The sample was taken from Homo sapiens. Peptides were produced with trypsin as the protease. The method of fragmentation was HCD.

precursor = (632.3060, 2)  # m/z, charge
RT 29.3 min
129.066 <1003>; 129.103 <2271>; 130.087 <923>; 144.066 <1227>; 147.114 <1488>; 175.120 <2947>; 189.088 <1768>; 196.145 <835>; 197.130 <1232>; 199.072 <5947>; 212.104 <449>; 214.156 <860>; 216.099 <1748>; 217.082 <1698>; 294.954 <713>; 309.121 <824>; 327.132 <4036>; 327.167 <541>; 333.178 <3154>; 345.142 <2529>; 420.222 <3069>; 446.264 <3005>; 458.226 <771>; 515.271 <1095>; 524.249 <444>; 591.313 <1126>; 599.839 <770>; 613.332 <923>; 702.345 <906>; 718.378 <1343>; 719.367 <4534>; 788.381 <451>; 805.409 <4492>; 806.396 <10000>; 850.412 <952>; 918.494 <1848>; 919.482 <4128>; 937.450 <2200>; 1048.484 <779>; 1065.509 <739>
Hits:
* DTQLSSGQ(+0.98)LGEK, 0.95
Mods: deamidation on Q8
Chemical formula: C51H86N14O23
Theoretical neutral mass: 1262.5990 Da
Intensity explained: 60%
Source protein: Inhibitory synaptic factor 2A (INSYN2A, Q6ZSG2)
Location: 61-72
Taxon: Homo sapiens
Stretches of unproven order: D1-T2, S6-Q8, G10-E11
Annotation:
129.066 <1003> [?]; 129.103 <2271> [y1-18]; 130.087 <923> [y1-17]; 144.066 <1227> [?]; 147.114 <1488> [y1]; 175.120 <2947> [?]; 189.088 <1768> [a2]; 196.145 <835> [?]; 197.130 <1232> [?]; 199.072 <5947> [b2-18]; 212.104 <449> [?]; 214.156 <860> [?]; 216.099 <1748> [?]; 217.082 <1698> [b2]; 294.954 <713> [?]; 309.121 <824> [?]; 327.132 <4036> [b3-18]; 327.167 <541> [?]; 333.178 <3154> [y3]; 345.142 <2529> [b3]; 420.222 <3069> [?]; 446.264 <3005> [y4]; 458.226 <771> [b4]; 515.271 <1095> [y10-18(2+)]; 524.249 <444> [?]; 591.313 <1126> [?]; 599.839 <770> [?]; 613.332 <923> [?]; 702.345 <906> [?]; 718.378 <1343> [?]; 719.367 <4534> [y7]; 788.381 <451> [y8-18]; 805.409 <4492> [?]; 806.396 <10000> [y8]; 850.412 <952> [?]; 918.494 <1848> [?]; 919.482 <4128> [y9]; 937.450 <2200> [?]; 1048.484 <779> [?]; 1065.509 <739> [?]